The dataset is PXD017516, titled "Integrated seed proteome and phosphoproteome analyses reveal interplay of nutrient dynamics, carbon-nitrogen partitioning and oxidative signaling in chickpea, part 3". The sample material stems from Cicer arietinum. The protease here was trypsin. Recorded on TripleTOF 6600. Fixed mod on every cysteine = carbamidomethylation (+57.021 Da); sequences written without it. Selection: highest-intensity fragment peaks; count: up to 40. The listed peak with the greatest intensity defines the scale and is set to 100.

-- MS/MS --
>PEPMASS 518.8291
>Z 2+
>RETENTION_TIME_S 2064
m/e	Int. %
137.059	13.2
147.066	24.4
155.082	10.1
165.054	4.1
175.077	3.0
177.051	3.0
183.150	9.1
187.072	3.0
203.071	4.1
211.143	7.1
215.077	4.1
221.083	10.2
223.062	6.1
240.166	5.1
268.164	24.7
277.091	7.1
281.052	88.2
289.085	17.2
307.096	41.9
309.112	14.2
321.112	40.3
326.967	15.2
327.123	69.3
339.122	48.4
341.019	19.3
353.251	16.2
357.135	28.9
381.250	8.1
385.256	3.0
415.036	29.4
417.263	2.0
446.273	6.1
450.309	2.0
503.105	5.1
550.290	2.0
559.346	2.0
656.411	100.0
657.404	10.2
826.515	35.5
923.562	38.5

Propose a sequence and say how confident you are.
LPGLPLLSAR (99%)

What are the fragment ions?
183.150 a2+ | 211.143 b2+ | 240.166 a3+ | 268.164 b3+ | 381.250 b4+ | 385.256 y7++ | 446.273 y4+ | 559.346 y5+ | 656.411 y6+ | 826.515 y8+ | 923.562 y9+